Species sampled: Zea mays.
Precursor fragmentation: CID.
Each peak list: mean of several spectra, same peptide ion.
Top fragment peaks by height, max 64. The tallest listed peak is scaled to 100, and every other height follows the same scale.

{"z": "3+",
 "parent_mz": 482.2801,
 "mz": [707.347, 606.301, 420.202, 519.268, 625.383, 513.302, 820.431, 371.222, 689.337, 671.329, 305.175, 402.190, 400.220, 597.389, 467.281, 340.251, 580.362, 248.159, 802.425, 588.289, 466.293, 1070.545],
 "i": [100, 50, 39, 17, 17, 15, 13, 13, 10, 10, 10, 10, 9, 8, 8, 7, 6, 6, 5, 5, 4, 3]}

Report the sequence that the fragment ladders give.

Taking the precursor at m/z 482.2801 with its charge of 3+, we get a neutral mass of 1443.818 Da.

In the y series, reading runs from the C-terminus and begins at water plus a proton (19.018):
y2 248.159: +229.141 = a gap consistent with K + T
y3 305.175: +57.016 = G
y4 420.202: +115.027 = possibly D
y5 519.268: +99.066 = V
y6 606.301: +87.033 = S
y7 707.347: +101.046 = T
y8 820.431: +113.084 = L/I
Subtracting the last y ion from MH+: 624.39 = a gap, not read here

The b series is read from the N-terminus and starts from a proton (1.007):
b? 340.251: +339.244 = a gap, not read here
b? 625.383: +285.132 = a gap consistent with E + R, or V + W

Sequence with mass gaps: <gap 339.244><gap 285.132>LTSV<gap 115.027>G<gap 229.141>. Leu and Ile weigh the same, so both are written L.

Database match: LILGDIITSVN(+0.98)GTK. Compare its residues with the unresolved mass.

LIL accounts for the 339.244 gap (calc. 339.252).
GDI accounts for the 285.132 gap (calc. 285.132).
N(+0.98) accounts for the 115.027 gap (calc. 115.027).
TK accounts for the 229.141 gap (calc. 229.143).
The whole peptide comes to 1443.818 Da, against 1443.818 measured.

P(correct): 99%
Peak assignments: 248.159: y2, 305.175: y3, 340.251: b3, 402.190: y4-H2O, 420.202: y4, 519.268: y5, 588.289: y6-H2O, 597.389: a6, 606.301: y6, 625.383: b6, 689.337: y7-H2O, 707.347: y7, 802.425: y8-H2O, 820.431: y8